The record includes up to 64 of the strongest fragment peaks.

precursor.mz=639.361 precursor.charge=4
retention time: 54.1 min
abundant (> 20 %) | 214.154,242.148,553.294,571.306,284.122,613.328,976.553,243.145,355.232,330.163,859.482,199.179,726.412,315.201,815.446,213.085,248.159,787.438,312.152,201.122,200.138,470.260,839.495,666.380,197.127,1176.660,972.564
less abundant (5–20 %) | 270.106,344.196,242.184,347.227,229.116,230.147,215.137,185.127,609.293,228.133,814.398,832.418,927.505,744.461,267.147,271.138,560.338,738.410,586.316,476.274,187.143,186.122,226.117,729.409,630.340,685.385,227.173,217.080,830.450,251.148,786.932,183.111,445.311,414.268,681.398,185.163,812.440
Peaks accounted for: y2 (248.16); y3 (347.23); y4 (476.27); y5 (613.33); y6 (726.41); y7 (839.50); y8 (976.55); y10 (1176.66); y13^2+ (738.41); y14^2+ (786.93); y15^2+ (815.45); b2 (242.15); b3 (355.23); b4 (470.26); b5 (571.31); b7 (812.44); y2-H2O (230.15); y13-H2O^2+ (729.41); y17-NH3^2+ (927.51); b5-H2O (553.29); b6-H2O (666.38); a2 (214.15); internal TV-H2O (183.11); internal AL (185.13); internal TL-CO (187.14); internal TL-H2O (197.13); internal LL-CO (199.18); internal TV (201.12); internal PD (213.09); internal TL (215.14); internal DT (217.08); internal LL (227.17); internal LD (229.12); internal HL (251.15); internal GPD (270.11); internal PDA (284.12); internal LDT-H2O (312.15); internal LDT (330.16)
Top candidate: [Carbamidomethyl]-ALLDTLQLGPDALTVHLIHEVTK (leaning, 75%); alternatively another sequence or form (doubtful, 25%)
Observed mass: 2553.415 Da

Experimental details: The sample: genotype: wild type. Protease: trypsin. Ion dissociation was performed by HCD.